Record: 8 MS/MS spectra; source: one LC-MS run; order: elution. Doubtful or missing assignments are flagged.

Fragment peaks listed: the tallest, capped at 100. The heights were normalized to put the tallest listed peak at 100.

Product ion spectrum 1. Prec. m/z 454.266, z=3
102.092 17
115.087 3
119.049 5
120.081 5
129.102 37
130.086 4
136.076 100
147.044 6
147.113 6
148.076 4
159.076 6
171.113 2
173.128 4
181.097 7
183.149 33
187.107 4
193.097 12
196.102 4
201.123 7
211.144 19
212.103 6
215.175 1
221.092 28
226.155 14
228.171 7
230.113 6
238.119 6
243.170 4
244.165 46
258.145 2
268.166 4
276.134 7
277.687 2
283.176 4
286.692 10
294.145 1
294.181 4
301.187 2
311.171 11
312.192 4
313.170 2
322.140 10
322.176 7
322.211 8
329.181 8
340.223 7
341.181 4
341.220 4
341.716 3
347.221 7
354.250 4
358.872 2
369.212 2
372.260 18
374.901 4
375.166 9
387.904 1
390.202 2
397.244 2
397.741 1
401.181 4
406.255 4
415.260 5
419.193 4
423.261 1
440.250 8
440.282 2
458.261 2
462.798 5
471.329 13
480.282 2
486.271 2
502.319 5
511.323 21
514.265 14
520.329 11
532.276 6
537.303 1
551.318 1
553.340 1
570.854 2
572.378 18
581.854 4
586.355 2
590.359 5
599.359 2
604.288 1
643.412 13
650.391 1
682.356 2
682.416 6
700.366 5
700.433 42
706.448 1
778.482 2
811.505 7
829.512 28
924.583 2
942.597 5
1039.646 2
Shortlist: unassigned

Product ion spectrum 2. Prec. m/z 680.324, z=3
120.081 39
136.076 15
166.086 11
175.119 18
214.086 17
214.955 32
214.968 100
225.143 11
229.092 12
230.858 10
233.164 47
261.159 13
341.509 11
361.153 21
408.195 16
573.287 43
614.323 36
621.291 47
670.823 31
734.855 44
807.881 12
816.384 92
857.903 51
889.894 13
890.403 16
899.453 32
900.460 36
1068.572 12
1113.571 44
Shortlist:
- LFM(+15.99)YQVGRPNEN(+0.98)GFGHR (0.90)
Molecular formula: C90H131N27O26S
Theoretical neutral mass: 2037.9479 Da
Matched intensity: 56%
Bonds covered: 7 of 16
What each peak is:
- imm F, 120.081
- imm Y, 136.076
- y1, 175.119
- a2, 233.164
- b2, 261.159
- b3, 408.195
- y5, 573.287
- y11²⁺, 621.291
- y12²⁺, 670.823
- y13²⁺, 734.855
- y14-NH3²⁺, 807.881
- y14²⁺, 816.384
- y15-CH4SO²⁺, 857.903
- y15²⁺, 889.894
- y15²⁺ isotope, 890.403

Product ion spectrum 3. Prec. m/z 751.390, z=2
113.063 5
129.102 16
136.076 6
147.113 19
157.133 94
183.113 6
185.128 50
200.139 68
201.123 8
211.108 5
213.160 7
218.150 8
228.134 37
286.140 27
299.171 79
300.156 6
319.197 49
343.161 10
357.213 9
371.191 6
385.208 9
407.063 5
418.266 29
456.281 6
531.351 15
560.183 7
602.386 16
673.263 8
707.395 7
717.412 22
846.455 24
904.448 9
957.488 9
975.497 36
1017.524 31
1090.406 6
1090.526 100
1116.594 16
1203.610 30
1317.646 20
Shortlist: unidentified

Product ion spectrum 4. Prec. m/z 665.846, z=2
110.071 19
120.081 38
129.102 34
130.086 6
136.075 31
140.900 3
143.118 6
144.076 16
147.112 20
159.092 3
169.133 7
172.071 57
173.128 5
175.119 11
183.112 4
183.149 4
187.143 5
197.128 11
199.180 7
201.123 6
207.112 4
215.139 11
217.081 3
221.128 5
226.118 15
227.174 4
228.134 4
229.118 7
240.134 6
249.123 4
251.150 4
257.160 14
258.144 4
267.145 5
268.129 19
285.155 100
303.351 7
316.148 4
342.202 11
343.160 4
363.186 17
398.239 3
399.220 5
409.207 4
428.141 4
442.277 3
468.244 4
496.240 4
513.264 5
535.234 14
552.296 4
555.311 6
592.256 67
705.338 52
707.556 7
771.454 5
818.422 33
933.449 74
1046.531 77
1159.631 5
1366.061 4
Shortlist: no confident match

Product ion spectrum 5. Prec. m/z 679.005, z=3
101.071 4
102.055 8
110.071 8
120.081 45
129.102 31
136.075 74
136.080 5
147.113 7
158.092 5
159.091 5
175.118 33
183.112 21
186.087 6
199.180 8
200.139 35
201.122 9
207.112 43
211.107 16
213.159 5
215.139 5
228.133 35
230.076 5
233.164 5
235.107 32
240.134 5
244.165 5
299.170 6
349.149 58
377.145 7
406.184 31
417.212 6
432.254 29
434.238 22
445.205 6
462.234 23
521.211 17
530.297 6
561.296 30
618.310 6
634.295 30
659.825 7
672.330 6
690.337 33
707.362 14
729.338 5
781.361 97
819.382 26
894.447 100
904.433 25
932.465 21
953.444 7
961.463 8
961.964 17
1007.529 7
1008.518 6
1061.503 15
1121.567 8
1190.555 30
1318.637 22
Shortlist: unassigned

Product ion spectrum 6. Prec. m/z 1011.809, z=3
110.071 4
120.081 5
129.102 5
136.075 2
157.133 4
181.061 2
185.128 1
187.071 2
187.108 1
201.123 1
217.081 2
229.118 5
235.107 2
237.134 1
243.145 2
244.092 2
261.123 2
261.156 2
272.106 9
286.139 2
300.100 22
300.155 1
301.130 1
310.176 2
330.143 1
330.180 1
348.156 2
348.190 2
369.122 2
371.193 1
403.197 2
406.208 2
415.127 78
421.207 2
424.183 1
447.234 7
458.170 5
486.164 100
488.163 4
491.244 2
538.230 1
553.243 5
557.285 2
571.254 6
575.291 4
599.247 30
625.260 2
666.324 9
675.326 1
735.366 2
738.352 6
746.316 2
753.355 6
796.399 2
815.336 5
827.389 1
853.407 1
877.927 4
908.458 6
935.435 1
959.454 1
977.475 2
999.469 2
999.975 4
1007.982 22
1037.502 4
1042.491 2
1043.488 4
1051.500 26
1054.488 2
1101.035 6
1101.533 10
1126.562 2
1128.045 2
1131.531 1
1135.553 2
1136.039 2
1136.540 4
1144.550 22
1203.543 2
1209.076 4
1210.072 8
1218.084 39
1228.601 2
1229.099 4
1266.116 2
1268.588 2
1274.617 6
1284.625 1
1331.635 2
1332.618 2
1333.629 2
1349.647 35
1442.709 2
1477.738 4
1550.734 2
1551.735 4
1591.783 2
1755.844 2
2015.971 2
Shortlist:
- C(+39.99)GVDAIFSVSPYYNKPSQEGLYQHYK (0.35)
- C(+39.99)GVDAIFSVSPYYNKPSQEGIYQHYK (0.35)
What each peak is for the first candidate:
- imm H, 110.071
- imm F, 120.081
- y1-H2O, 129.102
- imm Y, 136.075
- internal AI-CO, 157.133
- internal AI, 185.128
- internal DA, 187.071
- internal SV, 187.108
- internal FS, 235.107
- internal NK, 243.145
- internal PY, 261.123
- internal IF, 261.156
- a3, 272.106
- internal VDA, 286.139
- b3, 300.100
- internal DAI, 300.155
- internal HY, 301.130
- y2, 310.176
- internal SPY-H2O, 330.143
- internal IFS-H2O, 330.180
- internal SPY, 348.156
- internal IFS, 348.190
- internal SVSP, 371.193
- internal YNK, 406.208
- b4, 415.127
- internal FSVS, 421.207
- internal PYY, 424.183
- y3, 447.234
- a5, 458.170
- b5, 486.164
- internal PYYN, 538.230
- y4-H2O, 557.285
- a6, 571.254
- y4, 575.291
- b6, 599.247
- y11-H2O²⁺, 666.324
- y11²⁺, 675.326
- y5, 738.352
- b7, 746.316
- y13²⁺, 796.399
- b8-H2O, 815.336
- y14²⁺, 877.927
- y7, 908.458
- y15²⁺, 959.454
- y16-NH3²⁺, 999.469
- y16-NH3²⁺ isotope, 999.975
- y16²⁺, 1007.982
- y8, 1037.502
- y17-H2O²⁺, 1042.491
- y17²⁺, 1051.500
- y18²⁺, 1101.035
- y18²⁺ isotope, 1101.533
- y19-H2O²⁺, 1135.553
- y19-NH3²⁺, 1136.039
- y19-NH3²⁺ isotope, 1136.540
- y19²⁺, 1144.550
- y20-H2O²⁺, 1209.076
- y20²⁺, 1218.084
- y21-NH3²⁺, 1266.116
- y21²⁺, 1274.617
- y11-H2O, 1331.635
- y11-NH3, 1332.618
- y11-NH3 isotope, 1333.629
- y11, 1349.647
- y12, 1477.738
- y13, 1591.783

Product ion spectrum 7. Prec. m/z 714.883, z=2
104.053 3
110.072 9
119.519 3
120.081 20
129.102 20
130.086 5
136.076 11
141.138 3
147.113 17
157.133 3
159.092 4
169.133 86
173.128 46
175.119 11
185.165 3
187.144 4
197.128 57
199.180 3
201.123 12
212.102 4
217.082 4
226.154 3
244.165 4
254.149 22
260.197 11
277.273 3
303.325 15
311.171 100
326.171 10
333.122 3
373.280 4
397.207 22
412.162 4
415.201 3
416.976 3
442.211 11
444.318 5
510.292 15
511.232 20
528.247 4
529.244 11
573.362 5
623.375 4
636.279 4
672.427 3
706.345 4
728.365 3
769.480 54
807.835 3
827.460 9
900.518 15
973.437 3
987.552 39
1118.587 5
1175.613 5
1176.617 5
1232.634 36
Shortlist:
- (+26.02)-VAGGMSMPVEAILK (0.85)
Theoretical neutral mass: 1427.7516 Da
Matched intensity: 75%
Bonds covered: 12 of 13
What each peak is:
- imm M, 104.053
- y1-H2O, 129.102
- y1-NH3, 130.086
- y1, 147.113
- a2, 169.133
- b2, 197.128
- a3, 226.154
- b3, 254.149
- y2, 260.197
- b4, 311.171
- internal PVE, 326.171
- internal GGMS, 333.122
- y3, 373.280
- internal PVEA, 397.207
- internal SMPV, 415.201
- b5, 442.211
- y4, 444.318
- internal PVEAI, 510.292
- b6-H2O, 511.232
- b6, 529.244
- y5, 573.362
- internal PVEAIL, 623.375
- y6, 672.427
- y7, 769.480
- y8, 900.518
- y9, 987.552
- y10, 1118.587
- y11, 1175.613
- y11 isotope, 1176.617
- y12, 1232.634

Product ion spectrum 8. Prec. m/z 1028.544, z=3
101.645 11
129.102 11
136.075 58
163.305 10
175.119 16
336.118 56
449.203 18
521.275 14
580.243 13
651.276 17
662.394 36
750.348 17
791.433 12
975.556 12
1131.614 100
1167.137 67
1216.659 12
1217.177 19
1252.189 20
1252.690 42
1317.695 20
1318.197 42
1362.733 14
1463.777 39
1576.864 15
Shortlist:
- N(+0.98)GYLMAVAPTSSISILTGTTQAIEPVYKR as its M+1 isotope (0.90)
Molecular formula: C137H224N34O44S
Theoretical neutral mass: 3081.6056 Da
Matched intensity: 91%
Bonds covered: 13 of 28
What each peak is:
- imm Y, 136.075
- y1, 175.119
- b3, 336.118
- b4, 449.203
- b5, 580.243
- b6, 651.276
- y5, 662.394
- b7, 750.348
- y6, 791.433
- y8, 975.556
- y21²⁺, 1131.614
- y22²⁺, 1167.137
- y23²⁺, 1216.659
- y24²⁺, 1252.189
- y24²⁺ isotope, 1252.690
- y25²⁺, 1317.695
- y25²⁺ isotope, 1318.197
- y12, 1362.733
- y13, 1463.777
- y14, 1576.864

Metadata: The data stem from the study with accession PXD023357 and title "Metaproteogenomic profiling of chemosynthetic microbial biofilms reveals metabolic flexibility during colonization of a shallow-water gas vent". The sample: organism: microbial mat metagenome (Epsilon- and Gammaproteobacteria); material: filamentous microbial biofilm; setting: shallow-water marine gas vent, about 3 m depth; extract: total protein, Laemmli buffer and urea, in-gel trypsin digest; method: label-free nanoLC-MS/MS, C18, Q Exactive HF, data-dependent acquisition. The peptides come from proteins digested with trypsin.